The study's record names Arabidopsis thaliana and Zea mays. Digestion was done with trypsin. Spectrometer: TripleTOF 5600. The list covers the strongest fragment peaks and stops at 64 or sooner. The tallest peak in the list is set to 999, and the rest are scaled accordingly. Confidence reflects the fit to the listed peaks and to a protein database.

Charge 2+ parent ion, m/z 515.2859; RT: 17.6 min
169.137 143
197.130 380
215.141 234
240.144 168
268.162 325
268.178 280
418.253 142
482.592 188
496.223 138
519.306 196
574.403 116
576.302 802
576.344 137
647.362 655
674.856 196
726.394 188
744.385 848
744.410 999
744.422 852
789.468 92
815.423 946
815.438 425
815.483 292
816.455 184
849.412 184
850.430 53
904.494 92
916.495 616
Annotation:
| m/z | ion |
|---|---|
| 418.253 | y4 |
| 519.306 | y5 +T |
| 576.302 | y6 +G |
| 647.362 | y7 +A |
| 744.410 | y8 +P |
| 815.438 | y9 +A |
| 916.495 | y10 +T |
| 215.141 | b2 +IT |
| 726.394 | y8-18 |
| 197.130 | b2-18 |
| 268.162 | b3-18 |
| 816.455 | y9 13C |
Peptide call: ITAPAGTTAAR
P(correct): 90%
Modified residues: none
Chemical formula: C43H76N14O15
Explained intensity: 52%
Bonds covered: 7 of 10
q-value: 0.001
Measured neutral mass: 1028.557 Da
Residues the ladder does not order: T8-R11